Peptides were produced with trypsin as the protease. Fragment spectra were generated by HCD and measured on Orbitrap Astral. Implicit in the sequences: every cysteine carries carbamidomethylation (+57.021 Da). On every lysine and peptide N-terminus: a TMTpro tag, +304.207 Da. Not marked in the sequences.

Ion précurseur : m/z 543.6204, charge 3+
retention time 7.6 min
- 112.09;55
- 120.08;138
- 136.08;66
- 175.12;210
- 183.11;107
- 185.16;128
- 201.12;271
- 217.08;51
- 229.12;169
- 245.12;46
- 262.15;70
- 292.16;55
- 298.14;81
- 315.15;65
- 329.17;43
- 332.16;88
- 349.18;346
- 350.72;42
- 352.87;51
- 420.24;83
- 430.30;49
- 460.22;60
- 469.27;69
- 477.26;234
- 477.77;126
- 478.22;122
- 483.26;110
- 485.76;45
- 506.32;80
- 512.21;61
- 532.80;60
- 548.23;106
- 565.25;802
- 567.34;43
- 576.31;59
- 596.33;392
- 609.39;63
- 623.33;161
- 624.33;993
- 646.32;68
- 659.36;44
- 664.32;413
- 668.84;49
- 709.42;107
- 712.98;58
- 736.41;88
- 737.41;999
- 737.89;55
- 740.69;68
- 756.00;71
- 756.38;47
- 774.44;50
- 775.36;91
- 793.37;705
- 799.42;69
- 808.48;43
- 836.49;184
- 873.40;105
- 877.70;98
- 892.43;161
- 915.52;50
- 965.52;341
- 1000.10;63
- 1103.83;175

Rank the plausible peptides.
DGFLVEVSESSR
Confidence: very high, 99%

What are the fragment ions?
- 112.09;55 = Imm-R-NH3
- 120.08;138 = Imm-F
- 136.08;66 = ?
- 175.12;210 = y1
- 183.11;107 = ?
- 185.16;128 = ?
- 201.12;271 = int(VE-CO)
- 217.08;51 = int(SE)
- 229.12;169 = int(VE)
- 245.12;46 = y2-NH3
- 262.15;70 = y2
- 292.16;55 = ?
- 298.14;81 = ?
- 315.15;65 = ?
- 329.17;43 = ?
- 332.16;88 = y3-NH3
- 349.18;346 = y3
- 350.72;42 = ?
- 352.87;51 = ?
- 420.24;83 = b1
- 430.30;49 = ?
- 460.22;60 = ?
- 469.27;69 = ?
- 477.26;234 = b2
- 477.77;126 = ?
- 478.22;122 = y4
- 483.26;110 = ?
- 485.76;45 = ?
- 506.32;80 = ?
- 512.21;61 = ?
- 532.80;60 = ?
- 548.23;106 = y5-NH3
- 565.25;802 = y5
- 567.34;43 = ?
- 576.31;59 = ?
- 596.33;392 = a3
- 609.39;63 = ?
- 623.33;161 = ?
- 624.33;993 = b3
- 646.32;68 = y6-H2O
- 659.36;44 = ?
- 664.32;413 = y6
- 668.84;49 = ?
- 709.42;107 = ?
- 712.98;58 = ?
- 736.41;88 = ?
- 737.41;999 = b4
- 737.89;55 = ?
- 740.69;68 = ?
- 756.00;71 = ?
- 756.38;47 = ?
- 774.44;50 = ?
- 775.36;91 = y7-H2O
- 793.37;705 = y7
- 799.42;69 = ?
- 808.48;43 = a5
- 836.49;184 = b5
- 873.40;105 = ?
- 877.70;98 = ?
- 892.43;161 = y8
- 915.52;50 = ?
- 965.52;341 = b6
- 1000.10;63 = ?
- 1103.83;175 = ?